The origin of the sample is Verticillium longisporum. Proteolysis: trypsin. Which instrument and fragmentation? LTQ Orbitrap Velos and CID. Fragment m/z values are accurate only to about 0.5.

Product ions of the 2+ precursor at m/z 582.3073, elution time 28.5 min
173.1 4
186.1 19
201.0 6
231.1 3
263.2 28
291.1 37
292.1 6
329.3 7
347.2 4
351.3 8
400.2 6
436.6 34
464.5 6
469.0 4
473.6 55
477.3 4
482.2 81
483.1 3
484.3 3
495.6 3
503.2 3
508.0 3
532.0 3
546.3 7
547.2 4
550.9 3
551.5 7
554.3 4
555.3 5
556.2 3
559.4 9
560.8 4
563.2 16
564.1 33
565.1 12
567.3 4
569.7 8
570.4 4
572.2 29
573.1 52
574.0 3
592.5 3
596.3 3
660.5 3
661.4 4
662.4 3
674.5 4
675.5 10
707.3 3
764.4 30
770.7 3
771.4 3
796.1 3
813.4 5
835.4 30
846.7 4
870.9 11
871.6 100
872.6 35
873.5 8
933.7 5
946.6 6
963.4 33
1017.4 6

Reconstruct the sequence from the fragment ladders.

Taking the precursor at m/z 582.3073 with its charge of 2+, we get a neutral mass of 1162.600 Da.

y-ion ladder, read starting at the C-terminus, from H2O plus a proton (19.018):
y 351.3: +332.3 = a gap (residues unknown)
y 464.5: +113.2 = L/I
y 592.5: +128.0 = K/Q
y 707.3: +114.8 = D
y 764.4: +57.1 = G
y 835.4: +71.0 = A
y 963.4: +128.0 = K/Q
From the last y ion up to MH+: 200.2 = a gap that could be A + E, or L/I + S, or T + V

Stepping through the b ions from the N-terminus, beginning from a proton (1.007):
b 329.3: +328.3 = a gap (residues unknown)
b 400.2: +70.9 = A
b 572.2: +172.0 = a gap that could be A + T, or D + G
b 813.4: +241.2 = a gap that could be K/Q + L/I
b 1017.4: +204.0 = a gap that could be F + G, or G + M(+15.99)
How far from the last b ion to MH+ minus water? 128.2 = K/Q

Combined: {200.2}(K/Q)AGD(K/Q)L{204.0}(K/Q). These steps give only the mass of each gap. Mass does not tell L from I, so L stands for either.

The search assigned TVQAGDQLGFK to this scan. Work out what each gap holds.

200.2: TV, 200.116 by calculation
204.0: GF, 204.090 by calculation
The peptide's calculated mass is 1162.598 Da.

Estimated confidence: almost certain, 99%
Explained peaks:
a2	173.1
b3	329.3
y3	351.3
b4	400.2
y4	464.5
y9(2+)	482.2
b6-18	554.3
b6-17	555.3
b6	572.2
p-18(2+)	573.1
y5	592.5
y6	707.3
y7	764.4
b8	813.4
y8	835.4
y9	963.4
b10	1017.4